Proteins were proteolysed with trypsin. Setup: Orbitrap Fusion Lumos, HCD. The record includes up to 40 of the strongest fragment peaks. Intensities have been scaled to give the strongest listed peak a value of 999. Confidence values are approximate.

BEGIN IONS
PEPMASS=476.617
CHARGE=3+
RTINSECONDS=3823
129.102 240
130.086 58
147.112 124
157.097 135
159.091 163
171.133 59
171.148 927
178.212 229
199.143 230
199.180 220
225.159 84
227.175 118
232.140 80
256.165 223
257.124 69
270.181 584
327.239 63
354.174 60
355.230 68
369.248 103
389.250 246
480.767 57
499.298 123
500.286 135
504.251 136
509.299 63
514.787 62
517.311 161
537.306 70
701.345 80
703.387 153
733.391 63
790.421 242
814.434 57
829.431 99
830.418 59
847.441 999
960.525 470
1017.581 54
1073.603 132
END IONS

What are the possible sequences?
VVGVLLGSWQK[GG]K
Match confidence: very high, 99%

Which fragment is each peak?
m/z 129.102: y1-H2O
m/z 130.086: y1-NH3
m/z 147.112: y1
m/z 157.097: internal VG
m/z 159.091: immonium W
m/z 171.148: a2
m/z 199.143: b2
m/z 199.180: internal LL-CO
m/z 227.175: internal LL
m/z 256.165: b3
m/z 270.181: internal GVL
m/z 327.239: a4
m/z 355.230: b4
m/z 369.248: internal VGVL
m/z 389.250: y2
m/z 480.767: y7(2+)
m/z 499.298: y3-H2O
m/z 500.286: y3-NH3
m/z 517.311: y3
m/z 537.306: y8(2+)
m/z 703.387: y4
m/z 790.421: y5
m/z 829.431: y6-H2O
m/z 830.418: y6-NH3
m/z 847.441: y6
m/z 960.525: y7
m/z 1073.603: y8

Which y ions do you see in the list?
y1, y2, y3, y4, y5, y6, y7 and y8.

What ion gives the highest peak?
m/z 847.441 is labelled y6, which refers to the last 6 residues (GSWQKK), charge 1+.

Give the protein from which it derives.
26S proteasome non-ATPase regulatory subunit 7 (PSMD7, P51665), residues 35 to 46.